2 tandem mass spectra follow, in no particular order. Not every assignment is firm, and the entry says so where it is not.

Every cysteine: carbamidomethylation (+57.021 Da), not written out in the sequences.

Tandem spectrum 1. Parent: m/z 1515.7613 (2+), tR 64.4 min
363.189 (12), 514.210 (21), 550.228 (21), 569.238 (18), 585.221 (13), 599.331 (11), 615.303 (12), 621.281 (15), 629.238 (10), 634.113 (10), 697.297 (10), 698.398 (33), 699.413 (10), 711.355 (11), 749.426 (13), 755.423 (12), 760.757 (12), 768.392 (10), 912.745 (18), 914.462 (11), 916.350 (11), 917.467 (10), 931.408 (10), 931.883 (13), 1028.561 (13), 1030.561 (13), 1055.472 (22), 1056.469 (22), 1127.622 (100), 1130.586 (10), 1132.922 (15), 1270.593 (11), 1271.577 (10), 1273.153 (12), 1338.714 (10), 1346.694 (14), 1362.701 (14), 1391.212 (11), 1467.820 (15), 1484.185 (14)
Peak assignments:
1055.472: y9
1270.593: y11
599.331: b6
698.398: b7
755.423: b8
1028.561: b10
1127.622: b11
550.228: y5-18
697.297: y6-18
699.413: b7+i
1056.469: y9+i
1271.577: y11+i
Putative peptide: LAMLGIVGCIVPELFFSQGPWFDLSSF
Probability correct: 60%
Competing matches: anything else (confidence 40%)
Precursor neutral mass: 3029.508 Da

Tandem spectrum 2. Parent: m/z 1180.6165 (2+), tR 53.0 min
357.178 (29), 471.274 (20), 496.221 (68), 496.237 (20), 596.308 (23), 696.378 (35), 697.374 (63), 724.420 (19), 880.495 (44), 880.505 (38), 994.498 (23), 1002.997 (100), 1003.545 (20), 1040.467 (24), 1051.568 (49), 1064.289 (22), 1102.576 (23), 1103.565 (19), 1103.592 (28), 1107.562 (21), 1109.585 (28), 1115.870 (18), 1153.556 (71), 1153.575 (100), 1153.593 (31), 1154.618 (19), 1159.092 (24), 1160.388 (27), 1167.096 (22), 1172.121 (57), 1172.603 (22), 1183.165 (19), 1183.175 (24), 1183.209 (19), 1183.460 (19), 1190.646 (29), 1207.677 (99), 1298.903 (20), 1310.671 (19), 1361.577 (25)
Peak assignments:
496.237: y3
1153.575: y10
1102.576: y21(2+)
696.378: b7
880.505: b9
1051.568: b11
1207.677: b13
880.495: y17-18(2+)
1190.646: b13-17
1172.121: precursor-17(2+)
357.178: int(EGAV)
Putative peptide: GVVTPELLAGNGVPFGEGAVWYK
Probability correct: 60%
Competing matches: anything else (confidence 40%)
Precursor neutral mass: 2359.218 Da

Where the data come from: The sample originates from Euglena gracilis. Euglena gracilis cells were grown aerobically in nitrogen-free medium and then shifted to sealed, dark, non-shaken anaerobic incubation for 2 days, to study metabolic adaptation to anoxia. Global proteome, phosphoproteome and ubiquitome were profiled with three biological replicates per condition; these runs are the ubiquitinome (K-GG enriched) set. Sample details: strain: NIES-48; material: cells; treatment: aerobic; medium: nitrogen-free modified Cramer-Myers medium pH 3.5; extract: K-epsilon-GG ubiquitin remnant peptide enrichment; method: timsTOF HT, 60 min gradient, DDA. The protein sample was treated with trypsin for digestion.